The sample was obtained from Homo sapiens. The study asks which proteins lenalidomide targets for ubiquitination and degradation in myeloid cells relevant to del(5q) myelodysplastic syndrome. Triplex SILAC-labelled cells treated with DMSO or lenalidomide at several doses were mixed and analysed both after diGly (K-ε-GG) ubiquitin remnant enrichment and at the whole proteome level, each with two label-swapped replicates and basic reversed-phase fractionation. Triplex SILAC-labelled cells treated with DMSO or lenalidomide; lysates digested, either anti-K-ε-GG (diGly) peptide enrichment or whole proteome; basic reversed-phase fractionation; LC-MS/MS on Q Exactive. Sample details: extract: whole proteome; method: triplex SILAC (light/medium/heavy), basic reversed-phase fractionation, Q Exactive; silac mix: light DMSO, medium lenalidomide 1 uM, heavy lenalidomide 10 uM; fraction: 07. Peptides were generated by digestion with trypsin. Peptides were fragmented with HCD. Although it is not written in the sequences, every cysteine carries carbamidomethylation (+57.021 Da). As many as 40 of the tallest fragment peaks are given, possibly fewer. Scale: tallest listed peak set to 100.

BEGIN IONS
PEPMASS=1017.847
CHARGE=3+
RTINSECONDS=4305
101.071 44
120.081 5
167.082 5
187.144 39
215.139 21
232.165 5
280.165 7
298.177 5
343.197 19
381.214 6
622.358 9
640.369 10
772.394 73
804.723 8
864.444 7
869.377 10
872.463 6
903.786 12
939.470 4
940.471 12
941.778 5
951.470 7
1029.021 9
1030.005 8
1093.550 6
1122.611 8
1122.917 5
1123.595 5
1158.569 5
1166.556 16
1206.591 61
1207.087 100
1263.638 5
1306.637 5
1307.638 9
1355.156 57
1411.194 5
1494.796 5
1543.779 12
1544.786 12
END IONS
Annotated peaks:
m/z 939.470: y7
m/z 1543.779: y12
m/z 772.394: y12^2+
m/z 1029.021: y17^2+
m/z 1093.550: y18^2+ +E
m/z 1206.591: y20^2+ +PE
m/z 1306.637: y22^2+ +SL
m/z 1355.156: y23^2+ +P
m/z 903.786: y23^3+
m/z 215.139: b2 +TL
m/z 343.197: b3 +Q
m/z 640.369: b6 +PSL
m/z 381.214: y6-18^2+
m/z 622.358: b6-18
m/z 187.144: a2
m/z 280.165: int. PSL-18
m/z 298.177: int. PSL
m/z 101.071: Imm-Q
m/z 1207.087: y20^2+ isotope
m/z 1544.786: y12 isotope
Top candidate: TLQPSLPEEGVELDPHVRDCVQTYIR (confidence 90%)
Modified residues: only the fixed ones
Elemental formula: C132H211N37O44S
Calculated mass: 3050.5131 Da
Intensity explained: 79%
Source protein: Dedicator of cytokinesis protein 8 (DOCK8, Q8NF50)
Taxon: Homo sapiens
Measured neutral mass: 3050.519 Da